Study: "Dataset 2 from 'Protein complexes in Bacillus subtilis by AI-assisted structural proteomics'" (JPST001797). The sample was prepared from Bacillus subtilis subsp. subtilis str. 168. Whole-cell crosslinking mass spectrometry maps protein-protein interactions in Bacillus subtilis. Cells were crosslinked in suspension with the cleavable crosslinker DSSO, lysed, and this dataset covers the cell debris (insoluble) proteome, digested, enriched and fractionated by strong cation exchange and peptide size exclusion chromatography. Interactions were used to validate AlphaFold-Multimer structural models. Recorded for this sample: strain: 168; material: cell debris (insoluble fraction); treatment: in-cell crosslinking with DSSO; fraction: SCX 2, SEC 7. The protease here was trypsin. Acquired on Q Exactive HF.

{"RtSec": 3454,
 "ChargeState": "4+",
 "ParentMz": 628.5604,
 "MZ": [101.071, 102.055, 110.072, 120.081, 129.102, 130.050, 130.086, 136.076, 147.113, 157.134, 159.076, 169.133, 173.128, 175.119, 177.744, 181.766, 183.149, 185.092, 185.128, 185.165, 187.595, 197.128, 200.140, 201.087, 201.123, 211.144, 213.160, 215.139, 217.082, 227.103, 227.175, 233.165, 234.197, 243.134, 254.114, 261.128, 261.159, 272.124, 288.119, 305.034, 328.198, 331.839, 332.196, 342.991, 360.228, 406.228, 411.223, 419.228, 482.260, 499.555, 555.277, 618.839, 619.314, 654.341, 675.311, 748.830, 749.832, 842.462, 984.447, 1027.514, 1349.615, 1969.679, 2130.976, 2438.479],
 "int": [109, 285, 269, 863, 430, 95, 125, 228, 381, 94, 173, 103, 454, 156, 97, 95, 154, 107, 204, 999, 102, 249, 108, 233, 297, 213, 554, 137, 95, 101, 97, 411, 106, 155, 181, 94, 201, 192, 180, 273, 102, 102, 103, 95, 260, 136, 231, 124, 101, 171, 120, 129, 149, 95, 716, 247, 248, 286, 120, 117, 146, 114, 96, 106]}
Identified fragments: 147.113: y1 | 406.228: y4 | 1349.615: y12 | 675.311: y12++ | 748.830: y13++ | 499.555: y13+++ | 984.447: y18++ | 213.160: b2 | 360.228: b3 | 129.102: y1-H2O | 130.086: y1-NH3 | 185.165: a2 | 254.114: EAA-H2O internal | 272.124: EAA internal | 288.119: ASE internal | 332.196: FIA internal | 419.228: FIAS internal | 101.071: imm(Q) | 102.055: imm(E) | 110.072: imm(H) | 120.081: imm(F) | 136.076: imm(Y)
Match: VIFIASEAAIM[+15.9949]PSQEMAHYSATK - fairly confident
Molecular formula: C111H175N27O35S2; Intensity explained: 50%; Bond coverage: 7 of 22; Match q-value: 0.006; Source protein: Uncharacterized oxidoreductase YvaG (yvaG, O32229); Protein positions: 136-158; Taxon: Bacillus subtilis; Neutral mass: 2510.212 Da